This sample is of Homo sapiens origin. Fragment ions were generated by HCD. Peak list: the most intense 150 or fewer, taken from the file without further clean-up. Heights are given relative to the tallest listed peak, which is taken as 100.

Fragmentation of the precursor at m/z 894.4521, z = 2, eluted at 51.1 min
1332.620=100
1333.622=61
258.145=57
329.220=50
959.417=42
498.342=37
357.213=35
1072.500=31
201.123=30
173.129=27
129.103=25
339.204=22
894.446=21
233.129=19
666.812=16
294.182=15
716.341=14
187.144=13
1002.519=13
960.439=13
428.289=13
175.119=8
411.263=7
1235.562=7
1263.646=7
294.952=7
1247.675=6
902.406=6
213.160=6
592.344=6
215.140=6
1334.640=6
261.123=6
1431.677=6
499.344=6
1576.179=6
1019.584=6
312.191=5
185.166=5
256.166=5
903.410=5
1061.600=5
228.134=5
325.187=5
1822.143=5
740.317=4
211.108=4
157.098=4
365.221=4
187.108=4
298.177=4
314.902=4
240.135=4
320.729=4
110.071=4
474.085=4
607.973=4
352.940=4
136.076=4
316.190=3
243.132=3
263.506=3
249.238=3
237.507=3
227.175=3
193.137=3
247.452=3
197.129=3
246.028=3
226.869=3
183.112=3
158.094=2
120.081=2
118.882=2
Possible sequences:
1) SLGVVPYLGGEQSYYR (99%)
Molecular formula: C82H122N20O25
Monoisotopic mass: 1786.8890 Da
Precursor mass error: +0.4 ppm
Explained intensity: 69%
Bond coverage: 10 of 15
Protein match: Forkhead box protein C1 (FOXC1, Q12948)
Taxon: Homo sapiens
Ion assignments: int(GV-CO) 129.103; imm(Y) 136.076; int(GV) 157.098; y1-NH3 158.094; a2 173.129; y1 175.119; b2-H2O 183.112; int(VP) 197.129; b2 201.123; int(LGG) 228.134; int(PY-CO) 233.129; b3-H2O 240.135; int(GVV) 256.166; b3 258.145; int(PY) 261.123; a4 329.220; b4-H2O 339.204; b4 357.213; y11(2+) 666.812; y5 716.341; parent(2+) 894.446; y7 902.406; y7 13C 903.410; y8 959.417; y9 1072.500; y10 1235.562; y11 1332.620; y11 13C 1333.622; y12 1431.677